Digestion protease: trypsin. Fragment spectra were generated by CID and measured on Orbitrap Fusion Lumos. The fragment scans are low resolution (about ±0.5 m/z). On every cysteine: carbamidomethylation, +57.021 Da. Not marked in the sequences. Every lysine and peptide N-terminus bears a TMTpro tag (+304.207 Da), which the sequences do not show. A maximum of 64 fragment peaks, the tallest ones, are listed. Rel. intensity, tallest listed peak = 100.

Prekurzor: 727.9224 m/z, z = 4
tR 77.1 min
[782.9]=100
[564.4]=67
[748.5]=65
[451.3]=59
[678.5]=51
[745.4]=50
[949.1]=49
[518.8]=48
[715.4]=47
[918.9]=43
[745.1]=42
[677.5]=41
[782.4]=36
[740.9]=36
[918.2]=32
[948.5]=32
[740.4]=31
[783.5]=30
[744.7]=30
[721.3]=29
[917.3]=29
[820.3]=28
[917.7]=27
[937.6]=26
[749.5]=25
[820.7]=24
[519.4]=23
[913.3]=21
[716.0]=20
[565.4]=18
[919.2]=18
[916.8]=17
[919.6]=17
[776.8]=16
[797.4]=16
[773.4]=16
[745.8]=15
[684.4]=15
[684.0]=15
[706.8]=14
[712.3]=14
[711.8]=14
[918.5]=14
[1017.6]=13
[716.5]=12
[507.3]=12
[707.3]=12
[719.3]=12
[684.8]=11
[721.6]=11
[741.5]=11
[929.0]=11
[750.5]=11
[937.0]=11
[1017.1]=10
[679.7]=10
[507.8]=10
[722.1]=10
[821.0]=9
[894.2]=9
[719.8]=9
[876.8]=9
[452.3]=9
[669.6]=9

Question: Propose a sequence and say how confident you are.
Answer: AKLDSLQDIGMDHQALLK
Probability: 99%

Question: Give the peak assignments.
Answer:
y_1	451.3
y_2	564.4
y_3	677.5
y_4	748.5
y_10^2	715.4
y_14^2	937.0
b_4^2	518.8
b_8^2	740.4
b_12^2	948.5
b_13^2	1017.1
b_13^3	678.5
b_15^3	745.1
y_1 isotope	452.3
y_2 isotope	565.4
y_4 isotope	749.5

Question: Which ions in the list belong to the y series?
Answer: y1, y2, y3, y4, y10 and y14.

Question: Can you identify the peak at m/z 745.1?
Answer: mz=745.1; ion=b_15^3; description=the first 15 residues (AKLDSLQDIGMDHQA), charge 3+

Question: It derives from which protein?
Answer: Nucleobindin-2 (NUCB2, P80303), residues 120 to 137.

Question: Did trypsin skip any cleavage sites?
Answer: The enzyme failed to cut after K2, giving a count of 1.